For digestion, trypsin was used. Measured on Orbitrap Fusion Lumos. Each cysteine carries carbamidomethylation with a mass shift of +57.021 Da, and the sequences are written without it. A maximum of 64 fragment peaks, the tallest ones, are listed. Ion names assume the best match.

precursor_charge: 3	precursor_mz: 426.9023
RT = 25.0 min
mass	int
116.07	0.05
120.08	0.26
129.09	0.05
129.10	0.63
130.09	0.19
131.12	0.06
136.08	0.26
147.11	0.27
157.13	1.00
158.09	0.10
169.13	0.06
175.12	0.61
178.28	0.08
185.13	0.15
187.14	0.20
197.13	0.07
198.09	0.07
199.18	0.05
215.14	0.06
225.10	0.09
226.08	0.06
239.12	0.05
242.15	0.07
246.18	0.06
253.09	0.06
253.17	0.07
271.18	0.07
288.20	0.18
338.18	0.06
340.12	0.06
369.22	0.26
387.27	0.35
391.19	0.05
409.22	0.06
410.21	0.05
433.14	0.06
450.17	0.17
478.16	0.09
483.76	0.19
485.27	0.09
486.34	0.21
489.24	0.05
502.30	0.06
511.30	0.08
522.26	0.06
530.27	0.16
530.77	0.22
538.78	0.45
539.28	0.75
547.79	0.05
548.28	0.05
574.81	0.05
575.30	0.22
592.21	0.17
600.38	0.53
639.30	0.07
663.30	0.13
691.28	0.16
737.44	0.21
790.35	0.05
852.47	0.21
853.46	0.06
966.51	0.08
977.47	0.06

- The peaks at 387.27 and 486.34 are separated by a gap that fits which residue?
  They sit 99.07 apart, and that matches valine (V) (residue mass 99.07).

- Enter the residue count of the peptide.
  Residues: 11.

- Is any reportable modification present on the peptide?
  Modifications to report: none.

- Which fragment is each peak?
  y1 +R = 175.12 | y2 +L = 288.20 | y3 +V = 387.27 | y4 +V = 486.34 | y7 +NHD = 852.47 | y8 +N = 966.51 | y8^2+ = 483.76 | y9^2+ +Q = 547.79 | b2 +AL = 185.13 | y1-NH3 = 158.09 | y2-NH3 = 271.18 | y9-H2O^2+ = 538.78 | y9-NH3^2+ = 539.28 | b4-H2O = 409.22 | a2 = 157.13 | int(HD-CO) = 225.10 | int(LQ) = 242.15 | int(HD) = 253.09 | y9^2+ 13C = 548.28

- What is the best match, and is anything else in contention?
  ALQNNHDVVLR
Reliability: 0.99

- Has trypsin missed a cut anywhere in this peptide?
  It has none.

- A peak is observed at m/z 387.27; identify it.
  The peak at m/z 387.27 comes from y3, that is, the last 3 residues (VLR), charge 1+.